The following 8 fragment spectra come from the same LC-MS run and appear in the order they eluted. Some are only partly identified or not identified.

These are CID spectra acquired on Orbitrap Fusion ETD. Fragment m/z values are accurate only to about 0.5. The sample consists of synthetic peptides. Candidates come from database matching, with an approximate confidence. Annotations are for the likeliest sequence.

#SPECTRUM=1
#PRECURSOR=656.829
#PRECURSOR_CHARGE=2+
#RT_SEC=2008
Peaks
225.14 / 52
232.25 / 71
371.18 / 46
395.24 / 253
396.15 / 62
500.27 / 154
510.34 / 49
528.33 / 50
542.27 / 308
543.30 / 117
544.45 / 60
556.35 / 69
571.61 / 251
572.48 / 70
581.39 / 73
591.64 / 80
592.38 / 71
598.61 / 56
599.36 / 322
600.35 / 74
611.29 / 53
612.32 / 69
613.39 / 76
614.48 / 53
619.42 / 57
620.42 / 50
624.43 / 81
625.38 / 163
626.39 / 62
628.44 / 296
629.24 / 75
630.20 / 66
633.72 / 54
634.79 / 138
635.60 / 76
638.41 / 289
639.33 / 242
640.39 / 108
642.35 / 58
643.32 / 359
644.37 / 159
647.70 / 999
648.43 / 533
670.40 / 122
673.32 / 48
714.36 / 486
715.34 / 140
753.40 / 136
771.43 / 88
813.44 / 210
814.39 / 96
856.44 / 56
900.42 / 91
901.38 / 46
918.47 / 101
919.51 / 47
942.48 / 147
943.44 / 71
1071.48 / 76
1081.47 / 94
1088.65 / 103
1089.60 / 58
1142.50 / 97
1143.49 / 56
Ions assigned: y2 at 232.25 | y3 at 395.24 | y4 at 542.27 | y5 at 643.32 | y6 at 714.36 | y7 at 813.44 | y8 at 942.48 | y9 at 1071.48 | y10 at 1142.50 | b4 at 371.18 | b5 at 500.27 | b6 at 599.36 | b7 at 670.40 | b8 at 771.43 | b9 at 918.47 | b10 at 1081.47 | y5-18 at 625.38 | b3-17 at 225.14 | b6-18 at 581.39 | b8-18 at 753.40 | b9-18 at 900.42 | a7 at 642.35 | p-18^2+ at 647.70 | y3 isotope at 396.15 | y4 isotope at 543.30 | b6 isotope at 600.35 | y5 isotope at 644.37 | y6 isotope at 715.34 | y7 isotope at 814.39 | b9-18 isotope at 901.38 | b9 isotope at 919.51 | y8 isotope at 943.44 | y10 isotope at 1143.49
First choice: VAAEEVATFYGR
Confidence: 0.99

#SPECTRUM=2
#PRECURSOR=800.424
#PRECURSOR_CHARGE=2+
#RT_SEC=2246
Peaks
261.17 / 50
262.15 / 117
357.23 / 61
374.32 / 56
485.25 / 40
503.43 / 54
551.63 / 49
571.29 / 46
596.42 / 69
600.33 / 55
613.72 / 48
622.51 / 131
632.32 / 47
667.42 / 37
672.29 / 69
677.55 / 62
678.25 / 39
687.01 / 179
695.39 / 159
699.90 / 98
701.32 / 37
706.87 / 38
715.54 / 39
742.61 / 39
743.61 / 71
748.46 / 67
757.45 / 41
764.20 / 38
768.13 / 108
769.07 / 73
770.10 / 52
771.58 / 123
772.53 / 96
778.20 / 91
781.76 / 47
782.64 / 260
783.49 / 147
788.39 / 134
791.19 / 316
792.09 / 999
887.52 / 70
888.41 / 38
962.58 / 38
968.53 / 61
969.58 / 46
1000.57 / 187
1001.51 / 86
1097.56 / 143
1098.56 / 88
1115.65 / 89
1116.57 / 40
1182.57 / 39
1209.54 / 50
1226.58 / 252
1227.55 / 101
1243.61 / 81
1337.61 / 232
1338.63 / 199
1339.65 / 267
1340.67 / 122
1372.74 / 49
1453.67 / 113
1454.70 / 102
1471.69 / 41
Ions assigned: y2 at 261.17 | y3 at 374.32 | y4 at 503.43 | y5 at 632.32 | y6 at 788.39 | y7 at 887.52 | y8 at 1000.57 | y9 at 1115.65 | y10 at 1243.61 | y10^2+ at 622.51 | y11 at 1372.74 | y11^2+ at 687.01 | y12^2+ at 743.61 | b5 at 600.33 | b8 at 968.53 | b9 at 1097.56 | b10 at 1226.58 | b11 at 1339.65 | b12 at 1453.67 | b6-18 at 695.39 | b10-17 at 1209.54 | p-18^2+ at 791.19 | y7 isotope at 888.41 | b8 isotope at 969.58 | y8 isotope at 1001.51 | y9 isotope at 1116.57 | b10 isotope at 1227.55 | b11 isotope at 1340.67 | b12 isotope at 1454.70
First choice: NLEQDLVREELNK
Confidence: 0.99

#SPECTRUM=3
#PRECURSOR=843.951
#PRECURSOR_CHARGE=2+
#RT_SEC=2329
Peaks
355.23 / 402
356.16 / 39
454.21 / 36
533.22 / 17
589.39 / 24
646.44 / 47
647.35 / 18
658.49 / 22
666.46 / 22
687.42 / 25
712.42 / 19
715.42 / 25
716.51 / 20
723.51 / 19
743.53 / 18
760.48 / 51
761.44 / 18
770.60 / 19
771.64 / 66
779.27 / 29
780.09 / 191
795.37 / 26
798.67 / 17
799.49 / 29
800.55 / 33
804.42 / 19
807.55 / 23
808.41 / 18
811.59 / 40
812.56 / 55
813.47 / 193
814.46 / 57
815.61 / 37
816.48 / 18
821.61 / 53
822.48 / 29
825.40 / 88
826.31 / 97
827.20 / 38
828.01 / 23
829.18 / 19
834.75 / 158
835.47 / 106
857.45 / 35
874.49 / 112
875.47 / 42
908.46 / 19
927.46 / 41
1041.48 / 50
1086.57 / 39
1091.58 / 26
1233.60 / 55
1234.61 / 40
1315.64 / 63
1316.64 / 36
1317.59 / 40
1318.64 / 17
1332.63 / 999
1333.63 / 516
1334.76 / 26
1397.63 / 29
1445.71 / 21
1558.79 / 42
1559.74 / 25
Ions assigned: none
First choice: no peptide assigned

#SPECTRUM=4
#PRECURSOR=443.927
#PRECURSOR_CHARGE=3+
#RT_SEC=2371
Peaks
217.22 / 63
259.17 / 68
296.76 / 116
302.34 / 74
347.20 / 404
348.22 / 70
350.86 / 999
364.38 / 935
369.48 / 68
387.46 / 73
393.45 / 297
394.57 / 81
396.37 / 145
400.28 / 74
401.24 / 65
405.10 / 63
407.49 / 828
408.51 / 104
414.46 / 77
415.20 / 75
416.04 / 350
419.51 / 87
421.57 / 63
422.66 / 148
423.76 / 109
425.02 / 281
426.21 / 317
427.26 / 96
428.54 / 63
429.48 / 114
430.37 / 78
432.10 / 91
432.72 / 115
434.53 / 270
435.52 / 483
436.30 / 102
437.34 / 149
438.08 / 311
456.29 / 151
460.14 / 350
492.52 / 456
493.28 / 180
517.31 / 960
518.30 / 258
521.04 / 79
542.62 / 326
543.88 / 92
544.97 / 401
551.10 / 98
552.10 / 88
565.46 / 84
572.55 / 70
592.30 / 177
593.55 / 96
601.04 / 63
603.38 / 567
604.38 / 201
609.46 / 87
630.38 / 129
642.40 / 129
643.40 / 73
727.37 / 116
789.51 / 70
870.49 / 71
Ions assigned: y3 at 347.20 | y4 at 460.14 | y5 at 517.31 | y5^2+ at 259.17 | y6 at 630.38 | y7 at 727.37 | y7^2+ at 364.38 | b4 at 456.29 | b5 at 603.38 | b5^2+ at 302.34 | b6^2+ at 350.86 | b7^2+ at 407.49 | b8 at 870.49 | b9^2+ at 492.52 | b10^2+ at 521.04 | y5 isotope at 518.30 | b5 isotope at 604.38
First choice: RVTVFPIGIGDR
Confidence: 0.99

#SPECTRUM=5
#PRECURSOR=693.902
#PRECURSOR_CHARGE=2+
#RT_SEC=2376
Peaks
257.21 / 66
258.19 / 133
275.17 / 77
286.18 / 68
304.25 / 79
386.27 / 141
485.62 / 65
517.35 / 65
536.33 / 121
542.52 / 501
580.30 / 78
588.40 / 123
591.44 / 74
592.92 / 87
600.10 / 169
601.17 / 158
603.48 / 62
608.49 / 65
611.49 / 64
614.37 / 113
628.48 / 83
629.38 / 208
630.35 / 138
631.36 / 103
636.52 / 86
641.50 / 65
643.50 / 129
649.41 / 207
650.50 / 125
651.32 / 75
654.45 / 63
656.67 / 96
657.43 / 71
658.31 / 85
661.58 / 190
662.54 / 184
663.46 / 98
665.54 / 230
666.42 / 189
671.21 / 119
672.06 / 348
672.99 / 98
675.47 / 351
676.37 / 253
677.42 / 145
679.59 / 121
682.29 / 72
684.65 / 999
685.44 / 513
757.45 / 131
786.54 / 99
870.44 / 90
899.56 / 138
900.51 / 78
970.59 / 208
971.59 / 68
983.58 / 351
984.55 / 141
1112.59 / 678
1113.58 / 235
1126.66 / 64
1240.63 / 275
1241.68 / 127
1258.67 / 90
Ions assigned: y2 at 275.17 | y4 at 517.35 | y5 at 630.35 | y6 at 786.54 | y7 at 899.56 | y8 at 970.59 | y9^2+ at 542.52 | y10^2+ at 600.10 | y11^2+ at 643.50 | b3 at 304.25 | b7 at 757.45 | b8 at 870.44 | b9 at 983.58 | b10 at 1112.59 | b11 at 1240.63 | y2-18 at 257.21 | y2-17 at 258.19 | y3-18 at 386.27 | b3-18 at 286.18 | p-18^2+ at 684.65 | y7 isotope at 900.51 | y8 isotope at 971.59 | b9 isotope at 984.55 | b10 isotope at 1113.58 | b11 isotope at 1241.68
First choice: TSDIALRLLEQK
Confidence: 0.99

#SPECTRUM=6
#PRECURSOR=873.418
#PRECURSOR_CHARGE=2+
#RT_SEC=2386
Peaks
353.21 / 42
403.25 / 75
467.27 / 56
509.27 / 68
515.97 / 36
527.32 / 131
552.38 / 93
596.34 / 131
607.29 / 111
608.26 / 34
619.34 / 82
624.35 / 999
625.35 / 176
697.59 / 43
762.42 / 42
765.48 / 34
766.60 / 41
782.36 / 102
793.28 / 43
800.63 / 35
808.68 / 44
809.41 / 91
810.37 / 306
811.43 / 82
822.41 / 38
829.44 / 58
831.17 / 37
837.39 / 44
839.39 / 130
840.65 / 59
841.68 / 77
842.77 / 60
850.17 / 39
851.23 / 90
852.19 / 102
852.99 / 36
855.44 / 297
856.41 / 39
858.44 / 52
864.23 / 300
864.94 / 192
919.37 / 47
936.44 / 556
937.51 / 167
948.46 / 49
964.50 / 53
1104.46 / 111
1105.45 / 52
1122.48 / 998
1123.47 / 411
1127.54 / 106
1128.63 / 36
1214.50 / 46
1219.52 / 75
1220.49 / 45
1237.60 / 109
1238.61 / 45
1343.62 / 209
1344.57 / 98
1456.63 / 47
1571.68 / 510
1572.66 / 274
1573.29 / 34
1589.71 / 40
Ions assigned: y3 at 403.25 | y5 at 619.34 | y6 at 782.36 | y7 at 839.39 | y8 at 936.44 | y9 at 1122.48 | y10 at 1237.60 | b3 at 353.21 | b4 at 509.27 | b5 at 624.35 | b6 at 810.37 | b8 at 964.50 | b9 at 1127.54 | b10 at 1214.50 | b11 at 1343.62 | b12 at 1456.63 | b13 at 1571.68 | y7-17 at 822.41 | y8-17 at 919.37 | y9-18 at 1104.46 | y10-18 at 1219.52 | b5-17 at 607.29 | b6-17 at 793.28 | a5 at 596.34 | p-18^2+ at 864.23 | b5-17 isotope at 608.26 | b5 isotope at 625.35 | b6 isotope at 811.43 | y8 isotope at 937.51 | y9 isotope at 1123.47 | b9 isotope at 1128.63 | y10 isotope at 1238.61 | b11 isotope at 1344.57 | b13 isotope at 1572.66
First choice: E[-18.0106]LQRDWPGYSEIDR
Confidence: 0.50
Not ruled out: ELQRD[-18.0106]WPGYSEIDR, 0.25
Same sequence; the site is what is uncertain.

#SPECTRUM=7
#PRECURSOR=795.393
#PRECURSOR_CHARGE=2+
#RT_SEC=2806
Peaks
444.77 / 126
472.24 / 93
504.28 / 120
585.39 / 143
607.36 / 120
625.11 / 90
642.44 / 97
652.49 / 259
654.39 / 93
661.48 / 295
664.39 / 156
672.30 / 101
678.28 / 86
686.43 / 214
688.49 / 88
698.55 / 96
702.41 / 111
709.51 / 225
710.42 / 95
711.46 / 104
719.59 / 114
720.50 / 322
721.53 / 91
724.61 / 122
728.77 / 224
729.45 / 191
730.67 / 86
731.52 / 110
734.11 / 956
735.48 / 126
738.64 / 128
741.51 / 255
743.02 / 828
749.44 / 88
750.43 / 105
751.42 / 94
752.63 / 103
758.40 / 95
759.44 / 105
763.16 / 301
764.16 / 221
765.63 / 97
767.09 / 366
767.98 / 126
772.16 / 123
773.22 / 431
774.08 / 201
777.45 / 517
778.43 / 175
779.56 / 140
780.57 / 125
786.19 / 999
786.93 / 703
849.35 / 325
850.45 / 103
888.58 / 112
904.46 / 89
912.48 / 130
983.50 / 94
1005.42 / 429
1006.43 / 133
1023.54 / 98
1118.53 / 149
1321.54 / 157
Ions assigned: y5 at 686.43 | y6 at 849.35 | y8 at 1005.42 | y9 at 1118.53 | y11^2+ at 709.51 | b4 at 472.24 | b5 at 585.39 | b6 at 642.44 | b7 at 741.51 | b8 at 904.46 | b12^2+ at 743.02 | p-18^2+ at 786.19 | y6 isotope at 850.45 | y8 isotope at 1006.43
First choice: TAWILGVYC[+57.0215]RTYS
Confidence: 0.99

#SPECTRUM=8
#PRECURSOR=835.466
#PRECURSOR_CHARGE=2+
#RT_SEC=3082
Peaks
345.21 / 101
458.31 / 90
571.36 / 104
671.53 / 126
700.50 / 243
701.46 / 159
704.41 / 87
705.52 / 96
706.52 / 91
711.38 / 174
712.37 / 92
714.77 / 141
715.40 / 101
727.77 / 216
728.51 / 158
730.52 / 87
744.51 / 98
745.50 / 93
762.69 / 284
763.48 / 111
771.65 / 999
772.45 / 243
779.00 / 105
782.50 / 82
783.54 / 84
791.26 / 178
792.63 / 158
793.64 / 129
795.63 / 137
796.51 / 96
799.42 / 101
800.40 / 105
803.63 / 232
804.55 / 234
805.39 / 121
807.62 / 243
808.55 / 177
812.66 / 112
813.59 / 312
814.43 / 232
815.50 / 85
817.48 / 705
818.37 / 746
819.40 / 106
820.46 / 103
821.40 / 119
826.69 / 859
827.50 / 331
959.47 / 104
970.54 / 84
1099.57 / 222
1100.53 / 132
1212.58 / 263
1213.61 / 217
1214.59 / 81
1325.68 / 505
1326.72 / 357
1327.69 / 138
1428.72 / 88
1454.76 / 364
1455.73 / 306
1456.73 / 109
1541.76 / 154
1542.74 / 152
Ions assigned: none
First choice: no confident match